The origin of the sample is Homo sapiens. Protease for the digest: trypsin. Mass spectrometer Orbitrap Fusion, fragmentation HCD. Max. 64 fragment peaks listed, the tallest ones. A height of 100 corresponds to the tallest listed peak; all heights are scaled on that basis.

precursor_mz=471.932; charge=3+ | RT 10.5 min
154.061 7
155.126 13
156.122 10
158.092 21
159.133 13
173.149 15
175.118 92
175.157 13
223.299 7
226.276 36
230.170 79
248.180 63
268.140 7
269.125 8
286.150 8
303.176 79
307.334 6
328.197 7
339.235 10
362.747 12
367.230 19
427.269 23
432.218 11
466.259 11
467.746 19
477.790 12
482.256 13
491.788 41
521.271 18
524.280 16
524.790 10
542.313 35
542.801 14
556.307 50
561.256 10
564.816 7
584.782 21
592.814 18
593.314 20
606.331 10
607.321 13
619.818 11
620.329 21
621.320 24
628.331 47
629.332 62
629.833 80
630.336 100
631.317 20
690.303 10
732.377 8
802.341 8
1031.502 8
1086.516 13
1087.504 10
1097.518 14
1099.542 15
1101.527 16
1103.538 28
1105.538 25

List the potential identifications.
[+229.1629]-HK[+229.1629]EEEQR [99%]

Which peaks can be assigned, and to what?
175.118 is y1 | 230.170 is cleaved tag | 303.176 is y2 | 556.307 is b5^2+ | 491.788 is b4^2+ | 427.269 is b3^2+ | 158.092 is y1-17 | 620.329 is b6^2+ | 367.230 is b1 | 524.280 is y6^2+ | 362.747 is b2^2+ | 432.218 is y3 | 466.259 is p-17^3+ | 561.256 is y4 | 339.235 is a1 | 690.303 is y5 | 286.150 is y2-17

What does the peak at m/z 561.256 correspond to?
m/z 561.256 corresponds to y4, i.e. the last 4 residues (EEQR), charge 1+.

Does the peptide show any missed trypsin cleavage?
1, on the C-terminal side of K2.

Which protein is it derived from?
Optic atrophy 3 protein (OPA3, Q9H6K4), residues 110 to 116.